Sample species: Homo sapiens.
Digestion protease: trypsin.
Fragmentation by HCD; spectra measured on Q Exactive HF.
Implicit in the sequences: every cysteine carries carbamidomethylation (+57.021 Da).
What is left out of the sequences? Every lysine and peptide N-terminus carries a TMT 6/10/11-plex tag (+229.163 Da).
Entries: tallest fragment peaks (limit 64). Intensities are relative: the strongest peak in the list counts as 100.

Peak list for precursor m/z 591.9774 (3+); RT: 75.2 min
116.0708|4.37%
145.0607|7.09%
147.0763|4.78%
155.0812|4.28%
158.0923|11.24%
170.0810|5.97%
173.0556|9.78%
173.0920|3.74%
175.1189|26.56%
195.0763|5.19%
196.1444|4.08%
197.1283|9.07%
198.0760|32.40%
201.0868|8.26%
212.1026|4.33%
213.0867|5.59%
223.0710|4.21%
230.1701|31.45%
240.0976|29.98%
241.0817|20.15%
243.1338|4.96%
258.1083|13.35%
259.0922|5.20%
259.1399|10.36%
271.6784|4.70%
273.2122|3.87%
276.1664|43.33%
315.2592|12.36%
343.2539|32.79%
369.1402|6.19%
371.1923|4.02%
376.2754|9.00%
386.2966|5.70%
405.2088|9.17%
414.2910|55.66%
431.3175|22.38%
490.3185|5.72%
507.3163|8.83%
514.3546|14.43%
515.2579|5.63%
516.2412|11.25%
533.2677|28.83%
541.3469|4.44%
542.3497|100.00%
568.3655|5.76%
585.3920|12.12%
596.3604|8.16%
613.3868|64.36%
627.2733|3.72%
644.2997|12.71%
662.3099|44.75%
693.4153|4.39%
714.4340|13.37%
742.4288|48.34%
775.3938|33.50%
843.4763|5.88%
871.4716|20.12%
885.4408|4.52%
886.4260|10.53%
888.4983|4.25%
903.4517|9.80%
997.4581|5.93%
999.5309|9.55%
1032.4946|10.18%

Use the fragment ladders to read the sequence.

With m/z 591.9774 and charge 3+, the precursor has a neutral mass of 1772.910 Da.

For the y series, read from the C-terminus and start from water plus a proton (19.018):
y1 175.1189: +156.1011 = R
y2 276.1664: +101.0475 = T
y3 405.2088: +129.0424 = E
y4 533.2677: +128.0589 = Q
y5 662.3099: +129.0422 = E
y6 775.3938: +113.0839 = L/I
y7 903.4517: +128.0579 = Q
y8 1032.4946: +129.0429 = E
Last y ion to MH+: 741.42 = a stretch of undetermined residues

The b ions, taken from the N-terminus, build up from a proton (1.007):
b1 343.2539: +342.2466 = L/I with the terminal +229.16
b2 414.2910: +71.0371 = A
b3 542.3497: +128.0587 = Q
b4 613.3868: +71.0371 = A
b5 742.4288: +129.0420 = E
b6 871.4716: +129.0428 = E
b7 999.5309: +128.0593 = Q

LAQAEEQLEQETR is the matched peptide, and its calculated mass is 1772.911 Da. Telling L from I takes more than these masses.

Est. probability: 99%
Annotation: y1 +R = 175.1189 | y2 +T = 276.1664 | y3 +E = 405.2088 | y4 +Q = 533.2677 | y5 +E = 662.3099 | y6 +L = 775.3938 | y7 +Q = 903.4517 | y8 +E = 1032.4946 | b1 +L = 343.2539 | b2 +A = 414.2910 | b3 +Q = 542.3497 | b4 +A = 613.3868 | b5 +E = 742.4288 | b6 +E = 871.4716 | b7 +Q = 999.5309 | y1-NH3 = 158.0923 | y2-NH3 = 259.1399 | y4-H2O = 515.2579 | y4-NH3 = 516.2412 | y5-H2O = 644.2997 | y7-H2O = 885.4408 | y7-NH3 = 886.4260 | b4-NH3 = 596.3604 | a1 = 315.2592 | a2 = 386.2966 | a3 = 514.3546 | a4 = 585.3920 | a5 = 714.4340 | a6 = 843.4763 | internal AE-CO = 173.0920 | internal AE = 201.0868 | internal EQ-H2O = 240.0976 | internal EE-H2O = 241.0817 | internal LE = 243.1338 | internal EQ = 258.1083 | internal EE = 259.0922 | internal EQL = 371.1923 | intact tag = 230.1701